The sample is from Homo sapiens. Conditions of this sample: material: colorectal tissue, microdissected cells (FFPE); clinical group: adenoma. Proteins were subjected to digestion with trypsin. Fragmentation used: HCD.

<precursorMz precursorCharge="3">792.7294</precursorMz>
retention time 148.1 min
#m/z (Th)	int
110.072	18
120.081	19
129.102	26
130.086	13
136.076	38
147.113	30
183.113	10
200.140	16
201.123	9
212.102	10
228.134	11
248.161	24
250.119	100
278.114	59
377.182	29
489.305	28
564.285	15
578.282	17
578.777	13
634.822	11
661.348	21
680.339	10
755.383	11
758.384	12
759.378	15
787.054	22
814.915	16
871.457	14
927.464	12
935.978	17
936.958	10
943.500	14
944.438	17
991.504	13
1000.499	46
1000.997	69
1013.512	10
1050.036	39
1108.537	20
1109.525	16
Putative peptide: NYVEELNRHLSC(+57.02)TVGDLQTK
Confidence in the match: confident, 99%
Modifications: carbamidomethylation on C12
Theoretical neutral mass: 2375.1540 Da
Precursor error: +5.2 ppm
Backbone bonds with an ion: 11 of 19
Source protein: RUN and FYVE domain-containing protein 1 (RUFY1, Q96T51)
Residues: 309-328
Residues the ladder does not order: N1-Y2, N7-H9, S11-V14, G15-D16, L17-Q18
Ions assigned:
147.113 → y1
248.161 → y2
489.305 → y4
661.348 → y6
1108.537 → y10
814.915 → y14++
871.457 → y15++
935.978 → y16++
1000.499 → y17++
1050.036 → y18++
278.114 → b2
377.182 → b3
578.282 → b9++
634.822 → b10++
944.438 → b16++
129.102 → y1-H2O
130.086 → y1-NH3
927.464 → y16-NH3++
250.119 → a2
787.054 → precursor-NH3+++
183.113 → int(LS-H2O)
200.140 → int(LN-CO)
201.123 → int(LS)
228.134 → int(LN)
110.072 → Imm-H
136.076 → Imm-Y
1000.997 → y17++ 13C